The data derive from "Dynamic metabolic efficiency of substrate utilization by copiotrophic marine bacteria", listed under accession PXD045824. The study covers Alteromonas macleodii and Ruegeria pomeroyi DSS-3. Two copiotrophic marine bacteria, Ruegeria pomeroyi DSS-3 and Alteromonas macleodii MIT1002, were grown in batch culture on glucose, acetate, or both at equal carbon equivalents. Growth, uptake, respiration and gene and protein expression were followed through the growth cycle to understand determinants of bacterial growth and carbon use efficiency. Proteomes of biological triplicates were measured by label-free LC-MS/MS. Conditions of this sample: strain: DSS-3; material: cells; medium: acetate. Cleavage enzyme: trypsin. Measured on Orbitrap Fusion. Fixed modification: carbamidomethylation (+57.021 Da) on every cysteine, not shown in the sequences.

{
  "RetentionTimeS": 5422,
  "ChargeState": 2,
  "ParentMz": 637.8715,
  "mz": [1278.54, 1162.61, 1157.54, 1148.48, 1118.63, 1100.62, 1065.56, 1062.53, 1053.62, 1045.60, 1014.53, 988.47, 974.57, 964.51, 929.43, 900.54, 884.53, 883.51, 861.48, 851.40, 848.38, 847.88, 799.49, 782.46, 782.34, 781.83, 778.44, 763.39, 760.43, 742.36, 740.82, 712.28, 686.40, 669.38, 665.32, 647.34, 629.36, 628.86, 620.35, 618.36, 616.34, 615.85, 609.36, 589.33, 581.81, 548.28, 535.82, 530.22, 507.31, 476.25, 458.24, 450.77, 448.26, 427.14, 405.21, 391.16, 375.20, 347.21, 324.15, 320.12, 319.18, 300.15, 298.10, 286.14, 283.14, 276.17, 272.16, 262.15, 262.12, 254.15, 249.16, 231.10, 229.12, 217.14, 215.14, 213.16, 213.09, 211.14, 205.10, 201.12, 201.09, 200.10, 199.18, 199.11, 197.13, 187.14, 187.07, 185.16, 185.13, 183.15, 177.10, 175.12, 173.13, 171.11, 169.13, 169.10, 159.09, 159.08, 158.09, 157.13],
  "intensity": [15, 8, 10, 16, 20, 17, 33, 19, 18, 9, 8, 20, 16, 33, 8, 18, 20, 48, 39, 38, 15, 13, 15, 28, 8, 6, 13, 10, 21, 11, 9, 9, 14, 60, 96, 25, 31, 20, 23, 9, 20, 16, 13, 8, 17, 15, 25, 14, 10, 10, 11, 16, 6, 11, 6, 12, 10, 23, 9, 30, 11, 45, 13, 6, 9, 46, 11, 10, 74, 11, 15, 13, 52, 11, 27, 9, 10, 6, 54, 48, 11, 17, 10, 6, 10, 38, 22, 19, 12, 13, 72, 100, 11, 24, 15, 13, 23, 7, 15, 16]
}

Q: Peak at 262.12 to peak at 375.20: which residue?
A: The step is 113.08; leucine or isoleucine (L/I) has residue mass 113.08 and matches it.

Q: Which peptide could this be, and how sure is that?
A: {"GFGLTLGNALRR": "high, 99%"}

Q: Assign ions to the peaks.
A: 175.12 y1 | 686.40 y6 | 799.49 y7 | 900.54 y8 | 450.77 y8++ | 507.31 y9++ | 535.82 y10++ | 609.36 y11++ | 205.10 b2 | 262.12 b3 | 375.20 b4 | 476.25 b5 | 589.33 b6 | 1100.62 b11 | 158.09 y1-NH3 | 669.38 y6-NH3 | 782.46 y7-NH3 | 883.51 y8-NH3 | 1053.62 y10-NH3 | 458.24 b5-H2O | 177.10 a2 | 347.21 a4 | 448.26 a5 | 628.86 parent-H2O++ | 629.36 parent-NH3++

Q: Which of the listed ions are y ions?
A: y1, y6, y7, y8, y9, y10 and y11.

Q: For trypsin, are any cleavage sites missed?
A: Yes, 1; the enzyme did not cut after R11.

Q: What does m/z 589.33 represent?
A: m/z 589.33: b6, the first 6 residues (GFGLTL), charge 1+.